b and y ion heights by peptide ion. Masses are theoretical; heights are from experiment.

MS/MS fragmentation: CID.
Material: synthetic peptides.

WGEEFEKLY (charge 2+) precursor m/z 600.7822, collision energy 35
{182.081, 34} <y1>, {244.108, 13} <b2>,
{276.655, 4} <y4^2>, {295.165, 32} <y2>,
{350.189, 2} <y5^2>, {373.151, 21} <b3>,
{423.260, 38} <y3>, {453.703, 7} <b7^2>,
{479.232, 3} <y7^2>, {502.193, 44} <b4>,
{510.245, 72} <b8^2>, {552.303, 31} <y4>,
{649.262, 9} <b5>, {699.371, 47} <y5>,
{778.304, 23} <b6>, {828.414, 35} <y6>,
{906.399, 51} <b7>, {957.456, 21} <y7>,
{1014.478, 22} <y8>, {1019.483, 100} <b8>

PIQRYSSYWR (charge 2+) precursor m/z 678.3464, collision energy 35
{211.144, 6} <b2>, {339.203, 12} <b3>,
{361.198, 15} <y2>, {495.304, 26} <b4>,
{498.251, 3} <b8^2>, {509.249, 9} <y7^2>,
{524.262, 15} <y3>, {573.278, 21} <y8^2>,
{591.291, 6} <b9^2>, {611.294, 24} <y4>,
{629.820, 18} <y9^2>, {658.367, 21} <b5>,
{698.326, 44} <y5>, {745.399, 18} <b6>,
{832.431, 24} <b7>, {861.389, 100} <y6>,
{995.495, 91} <b8>, {1017.490, 3} <y7>,
{1181.574, 76} <b9>

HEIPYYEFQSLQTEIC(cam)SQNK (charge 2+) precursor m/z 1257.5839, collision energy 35
{380.193, 31} <b3>, {389.214, 3} <y3>,
{476.246, 14} <y4>, {477.246, 8} <b4>,
{636.277, 47} <y5>, {640.309, 17} <b5>,
{654.317, 6} <y11^2>, {718.346, 6} <y12^2>,
{749.361, 47} <y6>, {768.362, 6} <b12^2>,
{791.880, 6} <y13^2>, {803.372, 67} <b6>,
{818.886, 14} <b13^2>, {878.404, 44} <y7>,
{883.407, 11} <b14^2>, {932.415, 56} <b7>,
{937.933, 14} <y15^2>, {939.949, 14} <b15^2>,
{979.451, 81} <y8>, {1019.465, 19} <y16^2>,
{1067.991, 53} <y17^2>, {1079.483, 47} <b8>,
{1107.510, 69} <y9>, {1124.533, 81} <y18^2>,
{1127.510, 17} <b18^2>, {1184.531, 31} <b19^2>,
{1189.054, 22} <y19^2>, {1207.542, 97} <b9>,
{1220.594, 69} <y10>, {1294.574, 25} <b10>,
{1307.626, 92} <y11>, {1407.658, 50} <b11>,
{1435.685, 36} <y12>, {1535.717, 75} <b12>,
{1582.753, 100} <y13>, {1636.764, 17} <b13>,
{1711.796, 58} <y14>, {1765.807, 42} <b14>,
{1874.859, 42} <y15>, {1878.891, 47} <b15>

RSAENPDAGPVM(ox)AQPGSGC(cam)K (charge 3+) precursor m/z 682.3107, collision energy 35
{303.139, 3} <y6^2>, {307.143, 1} <y2>,
{364.165, 6} <y3>, {367.169, 1} <y7^2>,
{385.675, 1} <b7^2>, {421.194, 3} <b8^2>,
{444.220, 2} <b4>, {449.704, 5} <b9^2>,
{451.197, 2} <y4>, {476.205, 6} <y9^2>,
{498.231, 2} <b10^2>, {508.218, 3} <y5>,
{525.739, 1} <y10^2>, {547.765, 11} <b11^2>,
{558.263, 7} <b5>, {574.265, 25} <y11^2>,
{602.776, 19} <y12^2>, {605.271, 78} <y6>,
{621.283, 21} <b12^2>, {638.295, 8} <y13^2>,
{656.801, 19} <b13^2>, {720.830, 100} <b14^2>,
{733.330, 7} <y7>, {744.334, 4} <y15^2>,
{769.357, 2} <b15^2>, {770.343, 6} <b7>,
{797.868, 1} <b16^2>, {801.356, 1} <y16^2>,
{804.367, 9} <y8>, {841.380, 23} <b8>,
{869.894, 1} <b18^2>, {898.401, 15} <b9>,
{949.910, 6} <b19^2>, {951.402, 9} <y9>,
{1094.522, 4} <b11>, {1147.523, 3} <y11>,
{1204.545, 2} <y12>, {1440.654, 2} <b14>

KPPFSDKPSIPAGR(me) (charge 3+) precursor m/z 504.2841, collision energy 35
{189.135, 8} <y1>, {207.627, 11} <y4^2>,
{226.155, 17} <b2>, {317.193, 6} <y3>,
{323.208, 3} <b3>, {336.671, 3} <b6^2>,
{356.211, 42} <y7^2>, {400.719, 8} <b7^2>,
{414.246, 97} <y4>, {420.259, 17} <y8^2>,
{449.245, 6} <b8^2>, {470.276, 11} <b4>,
{477.772, 8} <y9^2>, {492.761, 58} <b9^2>,
{521.288, 6} <y10^2>, {527.330, 8} <y5>,
{549.303, 50} <b10^2>, {557.308, 6} <b5>,
{594.822, 3} <y11^2>, {614.362, 11} <y6>,
{633.348, 8} <b12^2>, {643.349, 92} <y12^2>,
{672.335, 17} <b6>, {691.875, 100} <y13^2>,
{711.415, 17} <y7>, {800.430, 17} <b7>,
{839.510, 3} <y8>

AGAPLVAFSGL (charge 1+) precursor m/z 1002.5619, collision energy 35
{410.240, 7} <b5>, {494.261, 6} <y5>,
{509.308, 36} <b6>, {580.345, 46} <b7>,
{593.329, 5} <y6>, {706.413, 17} <y7>,
{727.414, 87} <b8>, {803.466, 100} <y8>,
{814.446, 63} <b9>, {871.467, 63} <b10>,
{874.503, 16} <y9>, {931.525, 8} <y10>

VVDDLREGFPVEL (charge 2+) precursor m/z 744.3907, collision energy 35
{261.145, 3} <y2>, {414.217, 2} <b7^2>,
{429.198, 1} <b4>, {457.266, 49} <y4>,
{473.753, 4} <y8^2>, {516.261, 2} <b9^2>,
{530.295, 1} <y9^2>, {542.282, 4} <b5>,
{564.788, 6} <b10^2>, {587.809, 2} <y10^2>,
{604.334, 10} <y5>, {614.322, 12} <b11^2>,
{645.322, 4} <y11^2>, {661.356, 3} <y6>,
{678.843, 52} <b12^2>, {694.856, 4} <y12^2>,
{698.383, 9} <b6>, {790.398, 4} <y7>,
{827.426, 5} <b7>, {884.447, 10} <b8>,
{946.499, 5} <y8>, {1031.516, 100} <b9>,
{1059.583, 2} <y9>, {1128.568, 1} <b10>,
{1174.610, 2} <y10>, {1227.637, 19} <b11>,
{1289.637, 5} <y11>

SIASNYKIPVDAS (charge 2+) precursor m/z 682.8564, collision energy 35
{201.123, 1} <b2>, {272.160, 2} <b3>,
{292.114, 3} <y3>, {359.193, 1} <b4>,
{473.235, 2} <b5>, {488.235, 72} <y5>,
{537.303, 1} <b10^2>, {582.798, 11} <y11^2>,
{594.817, 19} <b11^2>, {601.319, 10} <y6>,
{630.335, 44} <b12^2>, {636.299, 6} <b6>,
{639.340, 1} <y12^2>, {729.414, 12} <y7>,
{764.394, 7} <b7>, {877.478, 100} <b8>,
{892.477, 11} <y8>, {1006.520, 5} <y9>,
{1073.599, 15} <b10>, {1093.552, 7} <y10>,
{1164.589, 9} <y11>, {1188.626, 5} <b11>

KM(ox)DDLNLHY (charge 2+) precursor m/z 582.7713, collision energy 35
{182.081, 2} <y1>, {273.637, 2} <y4^2>,
{276.138, 3} <b2>, {319.140, 38} <y2>,
{391.165, 5} <b3>, {423.705, 3} <b7^2>,
{432.224, 6} <y3>, {492.234, 100} <b8^2>,
{506.192, 16} <b4>, {518.724, 6} <y8^2>,
{546.267, 8} <y4>, {619.276, 4} <b5>,
{659.351, 22} <y5>, {733.319, 10} <b6>,
{774.378, 12} <y6>, {846.403, 77} <b7>,
{889.405, 21} <y7>, {983.461, 3} <b8>,
{1036.440, 38} <y8>

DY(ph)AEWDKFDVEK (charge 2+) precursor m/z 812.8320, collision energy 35
{276.155, 11} <y2>, {359.064, 44} <b2>,
{375.224, 42} <y3>, {430.101, 40} <b3>,
{490.251, 25} <y4>, {533.764, 8} <y8^2>,
{559.144, 37} <b4>, {568.210, 2} <b8^2>,
{598.285, 8} <y9^2>, {625.724, 6} <b9^2>,
{633.804, 45} <y10^2>, {637.319, 37} <y5>,
{675.258, 9} <b10^2>, {739.779, 5} <b11^2>,
{745.223, 22} <b5>, {755.319, 100} <y11^2>,
{765.414, 99} <y6>, {860.250, 27} <b6>,
{880.441, 61} <y7>, {988.345, 8} <b7>,
{1066.520, 89} <y8>, {1135.413, 9} <b8>,
{1195.563, 20} <y9>, {1250.440, 63} <b9>,
{1266.600, 16} <y10>, {1349.509, 31} <b10>,
{1478.551, 39} <b11>

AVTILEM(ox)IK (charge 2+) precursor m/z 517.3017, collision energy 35
{171.113, 17} <b2>, {260.197, 4} <y2>,
{272.160, 17} <b3>, {385.245, 19} <b4>,
{407.232, 17} <y3>, {432.249, 72} <y7^2>,
{481.783, 2} <y8^2>, {498.329, 36} <b5>,
{536.275, 60} <y4>, {627.371, 11} <b6>,
{649.359, 85} <y5>, {762.443, 30} <y6>,
{774.407, 4} <b7>, {863.491, 100} <y7>,
{887.491, 26} <b8>

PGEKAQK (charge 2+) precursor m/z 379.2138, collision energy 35
{147.113, 38} <y1>, {155.081, 32} <b2>,
{275.171, 9} <y2>, {284.124, 44} <b3>,
{302.177, 3} <y5^2>, {330.687, 29} <y6^2>,
{346.208, 41} <y3>, {412.219, 29} <b4>,
{474.303, 35} <y4>, {483.256, 21} <b5>,
{603.346, 35} <y5>, {611.315, 85} <b6>,
{660.367, 100} <y6>

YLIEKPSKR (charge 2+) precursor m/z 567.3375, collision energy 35
{175.119, 10} <y1>, {277.155, 43} <b2>,
{303.214, 2} <y2>, {308.200, 10} <y5^2>,
{372.718, 6} <b6^2>, {390.246, 15} <y3>,
{429.264, 94} <y7^2>, {485.806, 30} <y8^2>,
{487.299, 100} <y4>, {519.281, 19} <b4>,
{615.394, 52} <y5>, {647.376, 5} <b5>,
{744.429, 65} <b6>, {857.520, 47} <y7>,
{959.556, 13} <b8>

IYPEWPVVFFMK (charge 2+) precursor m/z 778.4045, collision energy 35
{277.155, 1} <b2>, {640.331, 100} <y10^2>,
{689.329, 3} <b5>, {721.862, 3} <y11^2>,
{770.427, 2} <y6>, {867.480, 5} <y7>,
{1053.559, 2} <y8>, {1279.654, 6} <y10>